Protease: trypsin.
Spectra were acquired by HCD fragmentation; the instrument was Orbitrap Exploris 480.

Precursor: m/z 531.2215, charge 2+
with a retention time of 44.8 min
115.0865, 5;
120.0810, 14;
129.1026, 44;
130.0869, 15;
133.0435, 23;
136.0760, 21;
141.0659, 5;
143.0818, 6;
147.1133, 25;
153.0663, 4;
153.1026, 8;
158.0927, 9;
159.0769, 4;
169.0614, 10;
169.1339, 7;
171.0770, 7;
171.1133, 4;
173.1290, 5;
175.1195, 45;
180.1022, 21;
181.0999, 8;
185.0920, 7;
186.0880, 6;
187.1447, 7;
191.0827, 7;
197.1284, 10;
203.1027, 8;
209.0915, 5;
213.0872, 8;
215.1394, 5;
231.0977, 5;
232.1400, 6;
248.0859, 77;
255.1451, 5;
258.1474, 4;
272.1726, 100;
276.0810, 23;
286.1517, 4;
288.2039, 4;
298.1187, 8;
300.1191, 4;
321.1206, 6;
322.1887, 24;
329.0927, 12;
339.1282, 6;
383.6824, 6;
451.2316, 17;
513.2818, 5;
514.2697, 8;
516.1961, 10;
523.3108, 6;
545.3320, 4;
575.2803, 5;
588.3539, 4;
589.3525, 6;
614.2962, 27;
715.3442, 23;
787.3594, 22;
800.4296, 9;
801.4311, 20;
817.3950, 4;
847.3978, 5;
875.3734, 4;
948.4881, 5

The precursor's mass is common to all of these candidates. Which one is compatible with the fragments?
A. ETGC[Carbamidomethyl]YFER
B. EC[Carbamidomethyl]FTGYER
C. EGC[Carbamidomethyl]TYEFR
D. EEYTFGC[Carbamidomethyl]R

Choice C, EGC[Carbamidomethyl]TYEFR.

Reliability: almost certain, 99%
Identified fragments: 120.0810 (immonium F), 133.0435 (immonium C(cam)), 136.0760 (immonium Y), 158.0927 (y1-17), 159.0769 (a2), 169.0614 (b2-18), 175.1195 (y1), 322.1887 (y2), 329.0927 (b3-18), 451.2316 (y3), 614.2962 (y4), 715.3442 (y5), 875.3734 (y6)